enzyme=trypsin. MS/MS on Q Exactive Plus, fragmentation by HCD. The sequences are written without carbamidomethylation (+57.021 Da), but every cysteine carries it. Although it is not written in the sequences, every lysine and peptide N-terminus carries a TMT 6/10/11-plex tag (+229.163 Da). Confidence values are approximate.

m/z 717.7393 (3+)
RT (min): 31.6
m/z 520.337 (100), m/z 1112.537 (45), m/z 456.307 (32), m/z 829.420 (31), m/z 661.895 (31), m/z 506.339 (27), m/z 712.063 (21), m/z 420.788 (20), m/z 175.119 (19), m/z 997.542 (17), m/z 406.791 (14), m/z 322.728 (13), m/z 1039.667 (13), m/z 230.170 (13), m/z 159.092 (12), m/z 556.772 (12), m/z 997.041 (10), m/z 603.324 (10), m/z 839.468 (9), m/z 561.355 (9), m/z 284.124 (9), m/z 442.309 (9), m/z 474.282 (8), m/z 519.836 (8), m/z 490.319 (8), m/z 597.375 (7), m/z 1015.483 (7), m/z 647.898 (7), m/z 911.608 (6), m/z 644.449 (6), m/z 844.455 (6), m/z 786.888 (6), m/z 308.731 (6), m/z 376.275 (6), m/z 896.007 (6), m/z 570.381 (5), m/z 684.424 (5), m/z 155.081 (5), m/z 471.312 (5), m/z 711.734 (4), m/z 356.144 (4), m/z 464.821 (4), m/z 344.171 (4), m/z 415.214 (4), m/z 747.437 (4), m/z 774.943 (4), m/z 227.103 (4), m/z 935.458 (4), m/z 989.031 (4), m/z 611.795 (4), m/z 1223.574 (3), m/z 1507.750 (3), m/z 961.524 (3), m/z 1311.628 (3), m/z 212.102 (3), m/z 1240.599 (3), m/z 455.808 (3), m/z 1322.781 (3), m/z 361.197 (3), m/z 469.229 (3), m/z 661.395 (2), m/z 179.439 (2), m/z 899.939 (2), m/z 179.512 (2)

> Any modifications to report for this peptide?
No modifications to list.

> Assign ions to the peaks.
- 175.119: y1 +R
- 361.197: y2 +W
- 474.282: y3 +L
- 603.324: y4 +E
- 829.420: y6 +PE
- 415.214: y6^2
- 1015.483: y8 +GE
- 1112.537: y9 +P
- 556.772: y9^2
- 1240.599: y10 +Q
- 1311.628: y11 +A
- 1507.750: y13 +PV
- 644.449: b2 +GK
- 322.728: b2^2
- 420.788: b4^2 +PV
- 911.608: b5 +A
- 456.307: b5^2
- 1039.667: b6 +Q
- 520.337: b6^2
- 597.375: b8^2 +PG
- 1322.781: b9 +E
- 661.895: b9^2
- 774.943: b11^2 +PE
- 839.468: b12^2 +E
- 896.007: b13^2 +L
- 344.171: y2-17
- 1223.574: y10-17
- 611.795: y10-18^2
- 711.734: parent-18^3
- 712.063: parent-17^3
- 155.081: int(PG)
- 227.103: int(EP)
- 284.124: int(PGE)
- 356.144: int(EPE)
- 469.229: int(PEEL)
- 159.092: Imm-W
- 230.170: cleaved tag

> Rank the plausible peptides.
GKPVAQPGEPEELWR 0.99

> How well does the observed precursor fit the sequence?
Computed m/z 717.7369, giving +3.3 ppm error.

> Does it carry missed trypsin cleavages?
Count: 0.

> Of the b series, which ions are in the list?
b2, b4, b5, b6, b8, b9, b11, b12 and b13.

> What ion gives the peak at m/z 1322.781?
m/z 1322.781: b9, the first 9 residues (GKPVAQPGE), charge 1+.